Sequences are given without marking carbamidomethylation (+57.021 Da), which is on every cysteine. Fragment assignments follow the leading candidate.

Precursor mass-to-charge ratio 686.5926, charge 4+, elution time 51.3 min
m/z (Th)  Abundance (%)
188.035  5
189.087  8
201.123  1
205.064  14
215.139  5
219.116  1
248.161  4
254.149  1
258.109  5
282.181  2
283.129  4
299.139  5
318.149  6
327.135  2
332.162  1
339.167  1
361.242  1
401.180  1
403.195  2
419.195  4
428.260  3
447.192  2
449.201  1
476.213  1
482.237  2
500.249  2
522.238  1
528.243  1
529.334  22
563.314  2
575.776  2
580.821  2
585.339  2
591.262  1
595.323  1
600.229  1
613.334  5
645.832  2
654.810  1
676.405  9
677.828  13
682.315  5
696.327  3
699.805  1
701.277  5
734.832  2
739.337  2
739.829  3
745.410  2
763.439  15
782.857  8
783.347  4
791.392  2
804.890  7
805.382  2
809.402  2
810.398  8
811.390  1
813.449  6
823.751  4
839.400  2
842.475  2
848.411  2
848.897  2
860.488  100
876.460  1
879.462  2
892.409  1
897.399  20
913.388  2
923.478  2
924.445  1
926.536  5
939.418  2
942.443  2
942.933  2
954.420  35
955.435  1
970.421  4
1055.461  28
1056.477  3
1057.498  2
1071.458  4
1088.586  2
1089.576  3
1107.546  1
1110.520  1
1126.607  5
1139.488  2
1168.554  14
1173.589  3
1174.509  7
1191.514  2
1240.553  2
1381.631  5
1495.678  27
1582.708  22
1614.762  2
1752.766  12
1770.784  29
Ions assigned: 860.49 y8, 1770.78 b17, 529.33 y5, 763.44 y7, 1752.77 b17-H2O, 676.41 y6, 189.09 b2, 613.33 internal PSFPAI, 258.11 b3-H2O, 248.16 y2, 842.48 y8-H2O, 942.44 b18++, 500.25 internal PSFPA, 403.20 internal SFPA, 282.18 internal PAI, 745.41 y14++, 361.24 y3, 332.16 internal PSF
Peptide: TSSPSATAEEHRDSLSNLPSFPAITK (fairly confident, 90%)
Modified residues: none | Molecular formula: C117H187N33O43 | Calculated monoisotopic mass: 2742.3461 Da | Precursor mass error: -1.7 ppm | Backbone bonds with an ion: 9 of 25 | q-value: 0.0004 | Protein: C-CAP/cofactor C-like domain-containing protein (SMACR_03695, A0A8S9A1S2) | Residues: 146-171 | Neutral mass: 2742.341 Da

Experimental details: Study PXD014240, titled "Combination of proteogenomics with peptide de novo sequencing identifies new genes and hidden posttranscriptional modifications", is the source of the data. Sample species: Sordaria macrospora. Conditions of this sample: strain: R19027 (wild type); genotype: wild type; genome: PRJNA391581; material: mycelium; time: 7 days; medium: BMM liquid medium; method: trypsin digestion, pH 8. The proteins had been digested by trypsin.